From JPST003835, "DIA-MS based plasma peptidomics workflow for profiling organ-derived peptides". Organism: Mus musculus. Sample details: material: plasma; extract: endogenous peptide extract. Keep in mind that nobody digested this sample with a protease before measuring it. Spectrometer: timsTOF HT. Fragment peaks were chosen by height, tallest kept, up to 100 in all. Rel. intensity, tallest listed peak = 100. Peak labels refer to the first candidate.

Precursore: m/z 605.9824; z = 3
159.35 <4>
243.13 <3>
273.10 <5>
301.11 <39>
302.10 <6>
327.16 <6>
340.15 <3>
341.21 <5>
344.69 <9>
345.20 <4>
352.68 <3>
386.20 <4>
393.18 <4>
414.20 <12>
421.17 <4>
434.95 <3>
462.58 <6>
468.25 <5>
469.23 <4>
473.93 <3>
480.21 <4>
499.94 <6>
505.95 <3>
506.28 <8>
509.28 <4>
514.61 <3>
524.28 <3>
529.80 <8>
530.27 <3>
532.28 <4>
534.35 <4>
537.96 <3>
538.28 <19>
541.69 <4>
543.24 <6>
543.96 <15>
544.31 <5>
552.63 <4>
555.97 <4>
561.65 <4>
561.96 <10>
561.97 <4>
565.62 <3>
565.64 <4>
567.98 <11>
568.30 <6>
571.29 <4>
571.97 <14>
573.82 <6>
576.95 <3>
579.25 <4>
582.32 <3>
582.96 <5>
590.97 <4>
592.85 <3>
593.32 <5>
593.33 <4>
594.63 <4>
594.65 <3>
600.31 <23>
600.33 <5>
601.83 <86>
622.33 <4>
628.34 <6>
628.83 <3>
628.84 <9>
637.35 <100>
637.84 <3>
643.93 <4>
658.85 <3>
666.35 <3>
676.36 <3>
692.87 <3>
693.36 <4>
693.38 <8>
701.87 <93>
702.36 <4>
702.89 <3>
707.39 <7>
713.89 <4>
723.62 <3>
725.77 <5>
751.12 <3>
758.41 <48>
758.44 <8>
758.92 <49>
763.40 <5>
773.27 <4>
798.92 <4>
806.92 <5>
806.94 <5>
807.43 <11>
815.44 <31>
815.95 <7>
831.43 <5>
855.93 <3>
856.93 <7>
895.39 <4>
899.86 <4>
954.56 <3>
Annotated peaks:
- 301.11: b3
- 344.69: y6 2+
- 386.20: a4
- 414.20: b4
- 505.95: y14 3+
- 529.80: y9 2+
- 543.24: b5
- 543.96: y15 3+
- 593.32: y11-NH3 2+
- 600.31: precursor-NH3 3+
- 601.83: y11 2+
- 628.34: y12-H2O 2+
- 628.84: y12-NH3 2+
- 637.35: y12 2+
- 692.87: y13-H2O 2+
- 693.36: b13 2+
- 701.87: y13 2+
- 758.41: y14 2+
- 758.92: y14 2+ isotope
- 806.92: y15-NH3 2+
- 815.44: y15 2+
Match: DANLEAGSLKETRANRA
Probability: 99%
Molecular formula: C73H126N26O28; Calculated mass: 1814.9235 Da; Precursor mass error: +1.0 ppm; Share of listed intensity explained: 59%; Source protein: Fibrillin-1 (Fbn1, Q61554); Taxon: Mus musculus